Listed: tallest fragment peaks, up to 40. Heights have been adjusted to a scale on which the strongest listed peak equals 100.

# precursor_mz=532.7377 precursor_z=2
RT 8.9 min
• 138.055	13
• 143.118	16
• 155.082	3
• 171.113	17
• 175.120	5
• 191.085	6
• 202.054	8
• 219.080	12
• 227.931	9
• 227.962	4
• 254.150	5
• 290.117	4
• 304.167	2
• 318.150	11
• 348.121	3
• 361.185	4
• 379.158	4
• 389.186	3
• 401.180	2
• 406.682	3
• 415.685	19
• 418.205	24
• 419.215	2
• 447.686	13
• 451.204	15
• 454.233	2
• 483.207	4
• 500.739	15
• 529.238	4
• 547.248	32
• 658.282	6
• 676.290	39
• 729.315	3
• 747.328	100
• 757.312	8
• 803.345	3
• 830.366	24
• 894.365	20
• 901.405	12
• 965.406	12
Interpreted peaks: 143.118 -> a2; 171.113 -> b2; 175.120 -> y1; 191.085 -> internal AM[+15.9949]-CO; 219.080 -> internal AM[+15.9949]; 254.150 -> b3-CH4SO; 290.117 -> internal AM[+15.9949]A; 304.167 -> y2; 318.150 -> b3; 348.121 -> internal M[+15.9949]AE; 361.185 -> y3; 389.186 -> b4; 401.180 -> y4-NH3; 415.685 -> y8-CH4SO++; 418.205 -> y4; 447.686 -> y8++; 451.204 -> y9-CH4SO++; 454.233 -> b5-CH4SO; 483.207 -> y9++; 500.739 -> precursor-CH4SO++; 529.238 -> y5-H2O; 547.248 -> y5; 658.282 -> y6-H2O; 676.290 -> y6; 729.315 -> y7-H2O; 747.328 -> y7; 830.366 -> y8-CH4SO; 894.365 -> y8; 901.405 -> y9-CH4SO; 965.406 -> y9
Candidate sequences:
1. VAM[+15.9949]AEEGGER 0.99
PTMs: oxidation on M3
Elemental formula: C41H69N13O18S
Calculated mass: 1063.4604 Da
Explained intensity: 88%
Cleavages seen: 9 of 9
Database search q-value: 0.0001
Precursor neutral mass: 1063.461 Da
Stretches of unproven order: none

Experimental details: Organisms in this study: Mus musculus and Heterocephalus glaber. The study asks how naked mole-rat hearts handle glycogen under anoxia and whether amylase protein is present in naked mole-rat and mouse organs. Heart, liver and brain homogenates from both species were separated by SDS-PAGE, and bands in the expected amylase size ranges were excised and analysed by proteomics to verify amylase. Conditions of this sample: extract: in-gel tryptic digest. The digesting enzyme was trypsin. How were the spectra acquired? On Orbitrap Exploris 480, using HCD.